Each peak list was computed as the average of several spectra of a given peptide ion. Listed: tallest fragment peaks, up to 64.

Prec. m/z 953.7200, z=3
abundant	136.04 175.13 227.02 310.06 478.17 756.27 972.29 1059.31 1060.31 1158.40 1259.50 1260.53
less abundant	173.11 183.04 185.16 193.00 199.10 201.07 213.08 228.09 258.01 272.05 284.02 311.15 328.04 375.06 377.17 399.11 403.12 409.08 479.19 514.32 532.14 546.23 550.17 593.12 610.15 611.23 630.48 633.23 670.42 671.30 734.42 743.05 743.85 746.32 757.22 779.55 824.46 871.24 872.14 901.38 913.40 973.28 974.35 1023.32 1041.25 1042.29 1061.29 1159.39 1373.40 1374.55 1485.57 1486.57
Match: EAGYETIM(ox)M(ox)N(deam)SNPETVSTDYDTSDR (prob. 0.60); or EAGYETIM(ox)M(ox)NSN(deam)PETVSTDYDTSDR (prob. 0.40)
Annotated peaks (first sequence):
m/z 175.13: y1+
m/z 377.17: y3+
m/z 478.17: y4+
m/z 593.12: y5+
m/z 756.27: y6+
m/z 871.24: y7+
m/z 972.29: y8+
m/z 1059.31: y9+
m/z 1158.40: y10+
m/z 1259.50: y11+
m/z 1485.57: y13+
m/z 901.38: y16++
m/z 201.07: b2+
m/z 258.01: b3+
m/z 550.17: b5+
m/z 1374.55: b12+
m/z 272.05: y2-H2O+
m/z 734.42: y13-H2O++
m/z 183.04: b2-H2O+
m/z 403.12: b4-H2O+
m/z 532.14: b5-H2O+
m/z 633.23: b6-H2O+
m/z 746.32: b7-H2O+
m/z 173.11: a2+
m/z 136.04: Y immonium
m/z 479.19: y4+ 13C
m/z 757.22: y6+ 13C
m/z 872.14: y7+ 13C
m/z 973.28: y8+ 13C
m/z 1060.31: y9+ 13C
m/z 1159.39: y10+ 13C
m/z 1260.53: y11+ 13C

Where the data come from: Species of origin: Zea mays. Fragmentation by HCD. Low-resolution MS/MS; allow 0.5 m/z on fragment masses.